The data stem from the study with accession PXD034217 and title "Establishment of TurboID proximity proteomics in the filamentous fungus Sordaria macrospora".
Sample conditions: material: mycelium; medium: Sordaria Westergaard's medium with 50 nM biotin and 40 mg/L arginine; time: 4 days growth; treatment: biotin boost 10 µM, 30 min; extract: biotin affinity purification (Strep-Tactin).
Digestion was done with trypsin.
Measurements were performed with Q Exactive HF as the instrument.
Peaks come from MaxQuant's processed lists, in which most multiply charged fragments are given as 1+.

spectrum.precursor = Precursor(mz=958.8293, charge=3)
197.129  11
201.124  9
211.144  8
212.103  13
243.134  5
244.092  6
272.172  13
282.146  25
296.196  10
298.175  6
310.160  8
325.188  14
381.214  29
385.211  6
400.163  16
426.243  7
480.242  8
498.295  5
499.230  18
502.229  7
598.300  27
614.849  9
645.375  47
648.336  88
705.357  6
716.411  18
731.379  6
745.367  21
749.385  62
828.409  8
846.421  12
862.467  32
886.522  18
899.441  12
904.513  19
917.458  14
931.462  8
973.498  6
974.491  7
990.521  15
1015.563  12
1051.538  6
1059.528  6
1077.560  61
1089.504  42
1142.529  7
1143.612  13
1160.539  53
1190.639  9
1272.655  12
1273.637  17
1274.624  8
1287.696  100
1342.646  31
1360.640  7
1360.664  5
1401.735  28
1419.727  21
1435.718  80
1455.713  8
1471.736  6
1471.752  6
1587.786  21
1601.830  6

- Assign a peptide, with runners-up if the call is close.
  FDHVVFTAGDALSLNPISQITPAGFEK (confidence 0.99)

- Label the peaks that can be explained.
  [(480.242, "y(4)"), (648.336, "y(6)"), (749.385, "y(7)"), (862.467, "y(8)"), (990.521, "y(9)"), (1077.560, "y(10)"), (1190.639, "y(11)"), (1287.696, "y(12)"), (1401.735, "y(13)"), (400.163, "b(3)"), (499.230, "b(4)"), (598.300, "b(5)"), (745.367, "b(6)"), (846.421, "b(7)"), (917.458, "b(8)"), (1089.504, "b(10)"), (1160.539, "b(11)"), (1273.637, "b(12)"), (1360.664, "b(13)"), (1587.786, "b(15)"), (731.379, "y(7)-H2O"), (973.498, "y(9)-NH3"), (828.409, "b(7)-H2O"), (899.441, "b(8)-H2O"), (1142.529, "b(11)-H2O"), (1342.646, "b(13)-H2O"), (1455.713, "b(14)-H2O"), (201.124, "internal LS"), (211.144, "internal PI"), (212.103, "internal NP"), (244.092, "internal AGD"), (298.175, "internal PIS"), (325.188, "internal LNP"), (502.229, "internal PAGFE")]

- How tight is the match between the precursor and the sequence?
  m/z (calc) = 958.8273; error = +2.1 ppm.

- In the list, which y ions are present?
  y4, y6, y7, y8, y9, y10, y11, y12 and y13.

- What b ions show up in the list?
  b3, b4, b5, b6, b7, b8, b10, b11, b12, b13 and b15.